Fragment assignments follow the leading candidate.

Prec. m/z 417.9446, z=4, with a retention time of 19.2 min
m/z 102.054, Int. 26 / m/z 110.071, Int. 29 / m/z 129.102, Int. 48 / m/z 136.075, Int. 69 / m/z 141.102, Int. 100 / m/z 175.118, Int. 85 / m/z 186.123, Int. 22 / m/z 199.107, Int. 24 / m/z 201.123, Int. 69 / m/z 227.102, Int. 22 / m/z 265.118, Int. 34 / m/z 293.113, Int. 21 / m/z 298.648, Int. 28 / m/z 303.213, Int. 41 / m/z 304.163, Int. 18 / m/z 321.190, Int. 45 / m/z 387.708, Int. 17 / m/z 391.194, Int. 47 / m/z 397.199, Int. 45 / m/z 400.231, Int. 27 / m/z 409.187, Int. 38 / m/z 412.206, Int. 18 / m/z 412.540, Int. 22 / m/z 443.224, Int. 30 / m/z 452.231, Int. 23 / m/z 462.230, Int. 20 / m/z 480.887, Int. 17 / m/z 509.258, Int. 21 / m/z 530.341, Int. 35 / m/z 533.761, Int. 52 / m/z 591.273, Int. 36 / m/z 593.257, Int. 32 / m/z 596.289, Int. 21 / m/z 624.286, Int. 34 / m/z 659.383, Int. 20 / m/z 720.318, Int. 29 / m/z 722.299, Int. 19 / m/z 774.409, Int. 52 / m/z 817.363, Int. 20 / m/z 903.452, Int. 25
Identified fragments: y1 +R at 175.118, y2 +E at 304.163, y3 +S at 391.194, y4 +A at 462.230, y5 +E at 591.273, y6 +E at 720.318, y7 +P at 817.363, y7++ at 409.187, y12+++ at 480.887, a2 at 201.123, internal SRQH at 509.258, immonium E at 102.054, immonium H at 110.071
Interpretation: DLDSRQHPEEASER (0.99)
Modified residues: none | Calculated monoisotopic mass: 1667.7499 Da | Bonds covered: 8 of 13 | From protein: Tight junction protein 1 (Tjp1, P39447) | Residues: 1112-1125 | Taxon: Mus musculus | Precursor neutral mass: 1667.749 Da | Order taken from the database: D1-L2, D3-H7
Probable co-eluting peptide: GKYEDEINKR (3+, m/z 417.88): b2 at 186.123, y2 at 303.213, y4 at 530.341, b5 at 593.257, y5 at 659.383, b6 at 722.299, y6 at 774.409, y7 at 903.452

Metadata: Species sampled: Mus musculus. Recorded for this sample: material: keratinocytes; genotype: Cre-inducible TurboID-MAP3K1 transgenic. Protease used: trypsin. Setup: Orbitrap Eclipse, HCD.